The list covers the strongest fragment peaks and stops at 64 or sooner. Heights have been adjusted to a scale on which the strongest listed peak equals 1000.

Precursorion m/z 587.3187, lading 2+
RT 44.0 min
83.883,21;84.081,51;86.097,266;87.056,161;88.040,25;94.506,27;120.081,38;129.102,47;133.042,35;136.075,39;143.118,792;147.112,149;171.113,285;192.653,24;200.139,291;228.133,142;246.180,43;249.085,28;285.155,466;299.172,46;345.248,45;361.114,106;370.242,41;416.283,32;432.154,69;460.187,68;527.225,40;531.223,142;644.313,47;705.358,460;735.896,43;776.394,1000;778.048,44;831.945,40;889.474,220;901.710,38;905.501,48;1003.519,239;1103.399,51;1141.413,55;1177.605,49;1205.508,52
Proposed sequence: GINLAC[Carbamidomethyl]EAVVK (confident, 99%)
Mods: carbamidomethylation on C6
Elemental formula: C50H88N14O16S
Calculated monoisotopic mass: 1172.6223 Da
Mass error: +0.4 ppm
Observed mass: 1172.623 Da
Explained peaks:
83.883,21 "?";84.081,51 "immonium K-NH3";86.097,266 "immonium L/I";87.056,161 "immonium N";88.040,25 "?";94.506,27 "?";120.081,38 "?";129.102,47 "y1-H2O+";133.042,35 "immonium C(cam)";136.075,39 "?";143.118,792 "a2+";147.112,149 "y1+";171.113,285 "b2+";192.653,24 "?";200.139,291 "internal IN-CO";228.133,142 "internal IN";246.180,43 "y2+";249.085,28 "?";285.155,466 "b3+";299.172,46 "internal NLA";345.248,45 "y3+";361.114,106 "internal AC[Carbamidomethyl]E";370.242,41 "?";416.283,32 "y4+";432.154,69 "internal AC[Carbamidomethyl]EA";460.187,68 "internal C[Carbamidomethyl]EAV";527.225,40 "?";531.223,142 "?";644.313,47 "?";705.358,460 "y6+";735.896,43 "?";776.394,1000 "y7+";778.048,44 "?";831.945,40 "?";889.474,220 "y8+";901.710,38 "?";905.501,48 "?";1003.519,239 "y9+";1103.399,51 "?";1141.413,55 "?";1177.605,49 "?";1205.508,52 "?"

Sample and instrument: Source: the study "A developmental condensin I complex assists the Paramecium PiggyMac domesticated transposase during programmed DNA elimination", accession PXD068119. The sample analysed here came from Paramecium tetraurelia. Proteins were cut into peptides with trypsin. Instrument used: timsTOF Pro 2.